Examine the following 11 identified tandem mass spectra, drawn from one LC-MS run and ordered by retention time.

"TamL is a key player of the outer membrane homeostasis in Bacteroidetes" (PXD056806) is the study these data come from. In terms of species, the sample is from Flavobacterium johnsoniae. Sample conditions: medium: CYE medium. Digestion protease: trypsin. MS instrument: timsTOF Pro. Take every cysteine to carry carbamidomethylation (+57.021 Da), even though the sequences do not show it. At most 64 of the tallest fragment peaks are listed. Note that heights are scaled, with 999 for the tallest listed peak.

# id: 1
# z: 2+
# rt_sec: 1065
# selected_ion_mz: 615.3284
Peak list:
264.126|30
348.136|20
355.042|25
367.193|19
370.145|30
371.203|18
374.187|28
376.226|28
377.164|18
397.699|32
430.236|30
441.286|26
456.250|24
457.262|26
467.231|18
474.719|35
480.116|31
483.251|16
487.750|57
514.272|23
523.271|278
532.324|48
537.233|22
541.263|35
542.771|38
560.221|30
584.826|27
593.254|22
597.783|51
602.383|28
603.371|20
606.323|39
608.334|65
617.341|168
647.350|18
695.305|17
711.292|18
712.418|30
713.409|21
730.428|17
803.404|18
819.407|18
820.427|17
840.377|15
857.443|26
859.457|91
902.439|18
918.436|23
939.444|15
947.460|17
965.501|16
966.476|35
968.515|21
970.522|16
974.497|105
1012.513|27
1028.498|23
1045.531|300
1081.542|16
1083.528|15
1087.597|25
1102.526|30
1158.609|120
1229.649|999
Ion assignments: y6+ 730.428, y7+ 859.457, y7++ 430.236, y8+ 974.497, y8++ 487.750, y9+ 1045.531, y9++ 523.271, y10+ 1158.609, b9+ 968.515, b10+ 1083.528, y6-H2O+ 712.418, y9-NH3+ 1028.498, parent-H2O++ 606.323, parent+ 1229.649
Peptide call: ALADEQARLDK
Estimated confidence: high, 99%
PTMs: none; Theoretical neutral mass: 1228.6412 Da; Intensity explained: 60%; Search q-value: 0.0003; Species: Flavobacterium johnsoniae; Precursor neutral mass: 1228.642 Da

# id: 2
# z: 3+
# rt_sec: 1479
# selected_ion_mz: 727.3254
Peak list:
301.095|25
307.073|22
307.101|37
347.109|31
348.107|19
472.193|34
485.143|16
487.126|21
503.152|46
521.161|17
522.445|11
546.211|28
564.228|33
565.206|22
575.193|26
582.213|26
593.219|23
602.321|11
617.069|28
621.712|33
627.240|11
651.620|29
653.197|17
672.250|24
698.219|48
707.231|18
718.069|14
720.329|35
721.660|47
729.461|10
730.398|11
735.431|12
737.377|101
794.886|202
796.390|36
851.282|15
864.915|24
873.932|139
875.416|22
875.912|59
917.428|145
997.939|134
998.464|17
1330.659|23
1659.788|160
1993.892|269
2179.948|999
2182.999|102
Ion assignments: y14++ 737.377, y15++ 794.886, y16+ 1659.788, y18++ 917.428, y19+ 1993.892, b3+ 347.109, b5+ 521.161, b7+ 707.231, b9+ 851.282, y17-H2O++ 864.915, b5-H2O+ 503.152, parent+ 2179.948
Peptide call: ADCSSADGSSAGGHWNPTFKK
Estimated confidence: fairly high, 90%
PTMs: only the fixed ones; Theoretical neutral mass: 2178.9389 Da; Intensity explained: 63%; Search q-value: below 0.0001; Species: Flavobacterium johnsoniae; Precursor neutral mass: 2178.954 Da

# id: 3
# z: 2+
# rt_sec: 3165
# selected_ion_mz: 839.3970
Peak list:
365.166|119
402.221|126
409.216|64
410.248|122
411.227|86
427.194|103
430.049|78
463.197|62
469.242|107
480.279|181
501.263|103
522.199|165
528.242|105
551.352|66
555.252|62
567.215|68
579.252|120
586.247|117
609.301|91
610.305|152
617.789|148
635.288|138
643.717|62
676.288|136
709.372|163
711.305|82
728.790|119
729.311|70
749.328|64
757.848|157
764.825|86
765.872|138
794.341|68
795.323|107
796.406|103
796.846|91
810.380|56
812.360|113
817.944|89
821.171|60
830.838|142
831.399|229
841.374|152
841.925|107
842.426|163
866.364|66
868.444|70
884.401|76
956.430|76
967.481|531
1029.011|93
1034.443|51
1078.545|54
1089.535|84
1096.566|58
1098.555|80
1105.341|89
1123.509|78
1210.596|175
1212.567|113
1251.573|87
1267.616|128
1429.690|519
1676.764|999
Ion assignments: y3+ 409.216, y5+ 609.301, y9+ 967.481, y13+ 1429.690, y14++ 765.872, b6+ 711.305, b7+ 812.360, b7-H2O+ 794.341, b7-NH3+ 795.323, b8-NH3+ 866.364, b11-NH3+ 1123.509, b12-H2O+ 1251.573, internal YGNQ 463.197
Peptide call: FTYGNQTASVAEFSR
Estimated confidence: fairly high, 90%
PTMs: none; Theoretical neutral mass: 1676.7794 Da; Intensity explained: 24%; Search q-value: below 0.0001; Species: Flavobacterium johnsoniae; Precursor neutral mass: 1676.779 Da

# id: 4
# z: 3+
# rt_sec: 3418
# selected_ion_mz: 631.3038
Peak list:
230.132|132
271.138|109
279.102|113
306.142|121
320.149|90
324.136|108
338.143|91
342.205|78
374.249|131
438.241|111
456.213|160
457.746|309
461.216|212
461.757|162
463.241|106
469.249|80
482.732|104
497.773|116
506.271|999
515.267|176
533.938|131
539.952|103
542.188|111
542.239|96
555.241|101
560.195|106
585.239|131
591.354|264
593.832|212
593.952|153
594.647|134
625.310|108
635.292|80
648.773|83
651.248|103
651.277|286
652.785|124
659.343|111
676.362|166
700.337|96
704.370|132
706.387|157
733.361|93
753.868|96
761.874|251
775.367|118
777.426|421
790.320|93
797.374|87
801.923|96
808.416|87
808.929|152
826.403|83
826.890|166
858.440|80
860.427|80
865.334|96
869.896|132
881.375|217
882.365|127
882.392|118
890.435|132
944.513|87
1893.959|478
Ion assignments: y5+ 591.354, y6+ 706.387, y7+ 777.426, y8++ 457.746, y9++ 506.271, y12++ 676.362, b2+ 279.102, b7+ 881.375, b11++ 651.277, b10-NH3++ 585.239, parent-H2O+++ 625.310
Peptide call: YDFDPKDPHADFAVVR
Estimated confidence: fairly high, 90%
PTMs: none; Theoretical neutral mass: 1890.8901 Da; Intensity explained: 32%; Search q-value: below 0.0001; Species: Flavobacterium johnsoniae; Precursor neutral mass: 1890.890 Da

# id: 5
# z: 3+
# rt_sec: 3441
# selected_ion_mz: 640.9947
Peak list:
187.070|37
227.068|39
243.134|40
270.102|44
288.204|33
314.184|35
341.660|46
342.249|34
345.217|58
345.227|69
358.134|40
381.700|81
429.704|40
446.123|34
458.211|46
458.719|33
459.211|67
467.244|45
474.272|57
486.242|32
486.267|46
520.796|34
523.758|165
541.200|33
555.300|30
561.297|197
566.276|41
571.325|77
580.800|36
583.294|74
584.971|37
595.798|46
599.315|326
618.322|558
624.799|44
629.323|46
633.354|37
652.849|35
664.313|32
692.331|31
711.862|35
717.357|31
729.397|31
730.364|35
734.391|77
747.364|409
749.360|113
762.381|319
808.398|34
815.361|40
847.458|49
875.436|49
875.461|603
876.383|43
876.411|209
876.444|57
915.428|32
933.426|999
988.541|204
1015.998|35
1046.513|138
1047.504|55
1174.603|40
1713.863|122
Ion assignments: y2+ 288.204, y3+ 345.227, y4+ 474.272, y5+ 561.297, y6+ 618.322, y7+ 747.364, y8+ 876.411, y9+ 933.426, y10+ 1046.513, y10++ 523.758, b5+ 599.315, b6+ 762.381, b6++ 381.700, b7+ 875.461, b8+ 988.541, b10+ 1174.603, y8-H2O++ 429.704, y9-H2O+ 915.428, y9-H2O++ 458.211, b8-NH3++ 486.267, b15-H2O++ 808.398, a5+ 571.325, internal GE 187.070, internal QDN 358.134
Peptide call: KQDNLYLIGEEGSEGLR
Estimated confidence: high, 99%
PTMs: none; Theoretical neutral mass: 1919.9589 Da; Intensity explained: 72%; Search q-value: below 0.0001; Species: Flavobacterium johnsoniae; Precursor neutral mass: 1919.962 Da

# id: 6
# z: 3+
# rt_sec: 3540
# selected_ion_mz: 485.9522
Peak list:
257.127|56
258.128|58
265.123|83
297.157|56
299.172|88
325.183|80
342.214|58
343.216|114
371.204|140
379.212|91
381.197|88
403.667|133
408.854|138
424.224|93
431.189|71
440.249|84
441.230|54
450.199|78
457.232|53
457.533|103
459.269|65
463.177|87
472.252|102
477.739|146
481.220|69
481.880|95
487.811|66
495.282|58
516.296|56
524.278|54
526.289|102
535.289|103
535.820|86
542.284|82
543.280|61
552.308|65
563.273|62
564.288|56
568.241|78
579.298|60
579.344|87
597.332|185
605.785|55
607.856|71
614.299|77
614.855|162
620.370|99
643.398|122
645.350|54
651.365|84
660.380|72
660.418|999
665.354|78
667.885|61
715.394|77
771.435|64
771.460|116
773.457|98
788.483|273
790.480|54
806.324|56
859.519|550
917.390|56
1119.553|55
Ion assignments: y5+ 660.418, y6+ 788.483, y7+ 859.519, y10++ 579.344, y11++ 614.855, b3+ 299.172, b6+ 597.332, y5-NH3+ 643.398, y6-NH3+ 771.460, internal AAN 257.127, internal AQP 297.157
Peptide call: NIAANLAQPIFRK
Estimated confidence: fairly high, 90%
PTMs: none; Theoretical neutral mass: 1454.8358 Da; Intensity explained: 39%; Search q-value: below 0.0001; Species: Flavobacterium johnsoniae; Precursor neutral mass: 1454.835 Da

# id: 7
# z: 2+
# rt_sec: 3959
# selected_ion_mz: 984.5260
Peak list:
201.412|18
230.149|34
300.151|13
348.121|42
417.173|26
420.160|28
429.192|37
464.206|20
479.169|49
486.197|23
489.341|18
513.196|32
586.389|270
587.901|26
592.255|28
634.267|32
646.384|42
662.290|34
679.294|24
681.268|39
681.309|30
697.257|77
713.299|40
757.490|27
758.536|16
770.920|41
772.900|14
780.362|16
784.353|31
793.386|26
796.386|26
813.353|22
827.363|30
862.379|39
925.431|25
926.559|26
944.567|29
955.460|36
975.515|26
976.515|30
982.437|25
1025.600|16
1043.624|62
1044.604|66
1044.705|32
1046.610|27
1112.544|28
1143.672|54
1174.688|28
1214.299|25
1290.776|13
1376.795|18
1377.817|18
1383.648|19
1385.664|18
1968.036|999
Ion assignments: y4+ 489.341, y5+ 586.389, y10+ 1043.624, y13+ 1376.795, b4+ 429.192, b5+ 592.255, b6+ 679.294, b8+ 925.431, y10-H2O+ 1025.600, parent-H2O++ 975.515, parent+ 1968.036
Peptide call: AEIDYSFVTGEAVPITKK
Estimated confidence: fairly high, 90%
PTMs: none; Theoretical neutral mass: 1967.0252 Da; Intensity explained: 53%; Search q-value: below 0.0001; Species: Flavobacterium johnsoniae; Precursor neutral mass: 1967.037 Da

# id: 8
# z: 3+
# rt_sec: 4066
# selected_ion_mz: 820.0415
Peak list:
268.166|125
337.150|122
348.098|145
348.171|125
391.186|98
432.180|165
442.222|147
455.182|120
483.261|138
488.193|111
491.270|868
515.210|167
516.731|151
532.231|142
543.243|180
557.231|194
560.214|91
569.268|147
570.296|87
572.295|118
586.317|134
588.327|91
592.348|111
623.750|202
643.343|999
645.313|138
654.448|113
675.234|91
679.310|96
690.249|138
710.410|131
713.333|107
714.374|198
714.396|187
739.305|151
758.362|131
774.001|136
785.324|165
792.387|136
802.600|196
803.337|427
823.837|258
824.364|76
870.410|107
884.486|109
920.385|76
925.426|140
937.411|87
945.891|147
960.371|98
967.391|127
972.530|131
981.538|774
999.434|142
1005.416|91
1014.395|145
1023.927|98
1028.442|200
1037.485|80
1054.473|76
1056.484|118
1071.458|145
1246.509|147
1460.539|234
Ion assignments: y5+ 586.317, y6+ 643.343, y7+ 714.374, y9+ 884.486, y10+ 981.538, y10++ 491.270, b7+ 690.249, b8+ 803.337, b12+ 1246.509, b8-H2O+ 785.324, b10-H2O+ 1014.395, b14-NH3+ 1460.539, internal PAV 268.166
Peptide call: DSDGDSLLDNVDACPAVAGPVENK
Estimated confidence: fairly high, 90%
PTMs: only the fixed ones; Theoretical neutral mass: 2457.0966 Da; Intensity explained: 40%; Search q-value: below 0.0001; Species: Flavobacterium johnsoniae; Precursor neutral mass: 2457.103 Da

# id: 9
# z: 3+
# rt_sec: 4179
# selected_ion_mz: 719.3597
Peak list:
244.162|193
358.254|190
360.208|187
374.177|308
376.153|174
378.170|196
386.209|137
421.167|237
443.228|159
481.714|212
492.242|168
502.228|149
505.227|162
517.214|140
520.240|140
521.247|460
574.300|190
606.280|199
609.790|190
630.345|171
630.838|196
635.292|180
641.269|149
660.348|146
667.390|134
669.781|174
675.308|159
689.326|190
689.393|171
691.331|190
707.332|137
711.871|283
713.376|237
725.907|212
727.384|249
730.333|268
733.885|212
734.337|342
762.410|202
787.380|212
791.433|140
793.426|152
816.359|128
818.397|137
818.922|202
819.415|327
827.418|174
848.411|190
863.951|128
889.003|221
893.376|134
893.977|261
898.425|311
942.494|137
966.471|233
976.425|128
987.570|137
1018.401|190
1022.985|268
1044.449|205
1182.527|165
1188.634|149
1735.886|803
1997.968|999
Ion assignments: y2+ 244.162, y10+ 1188.634, y11++ 630.345, y12++ 711.871, y14++ 818.922, y15+ 1735.886, y17+ 1997.968, b4+ 421.167, b5+ 520.240, b7+ 734.337, b5-H2O+ 502.228, a5+ 492.242, internal AKNE 443.228
Peptide call: GTDFVDVYAKNETEMVIPK
Estimated confidence: fairly high, 90%
PTMs: none; Theoretical neutral mass: 2155.0507 Da; Intensity explained: 29%; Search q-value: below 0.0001; Species: Flavobacterium johnsoniae; Precursor neutral mass: 2155.057 Da

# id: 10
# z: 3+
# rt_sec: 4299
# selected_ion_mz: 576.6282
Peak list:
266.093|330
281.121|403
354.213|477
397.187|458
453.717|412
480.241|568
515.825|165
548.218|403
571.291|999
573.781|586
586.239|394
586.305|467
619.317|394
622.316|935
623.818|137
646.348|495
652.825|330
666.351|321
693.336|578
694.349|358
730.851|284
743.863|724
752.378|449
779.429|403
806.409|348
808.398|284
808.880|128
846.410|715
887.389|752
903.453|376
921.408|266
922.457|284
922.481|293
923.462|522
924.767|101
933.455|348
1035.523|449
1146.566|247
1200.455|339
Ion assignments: y6+ 622.316, y7+ 808.398, y9+ 1035.523, b6+ 693.336, b7+ 806.409, y12-H2O++ 652.825, b10-NH3++ 573.781
Peptide call: KYNVGMINWGFVDGK
Estimated confidence: fairly high, 90%
PTMs: none; Theoretical neutral mass: 1726.8501 Da; Intensity explained: 21%; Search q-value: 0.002; Species: Flavobacterium johnsoniae; Precursor neutral mass: 1726.863 Da

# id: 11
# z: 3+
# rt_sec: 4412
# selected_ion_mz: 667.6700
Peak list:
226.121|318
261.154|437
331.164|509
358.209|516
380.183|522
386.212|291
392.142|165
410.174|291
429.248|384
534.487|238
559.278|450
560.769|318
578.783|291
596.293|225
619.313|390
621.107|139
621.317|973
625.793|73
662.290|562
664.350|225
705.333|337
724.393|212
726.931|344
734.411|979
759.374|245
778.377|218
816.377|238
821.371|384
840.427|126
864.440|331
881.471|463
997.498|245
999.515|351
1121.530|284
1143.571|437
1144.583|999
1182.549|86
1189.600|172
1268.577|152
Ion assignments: y2+ 261.154, y6+ 621.317, y7+ 734.411, y8+ 881.471, y10+ 1143.571, b4+ 429.248, b7+ 759.374, b7++ 380.183, b10++ 560.769, y3-NH3+ 331.164, y8-NH3+ 864.440, y14-NH3++ 778.377, b8-H2O+ 840.427, b11-NH3++ 625.793, internal KTQ 358.209, internal FDF 410.174
Peptide call: AKTQSNEVFDFLSSVSNK
Estimated confidence: fairly high, 90%
PTMs: none; Theoretical neutral mass: 1999.9851 Da; Intensity explained: 49%; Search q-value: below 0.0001; Precursor neutral mass: 1999.988 Da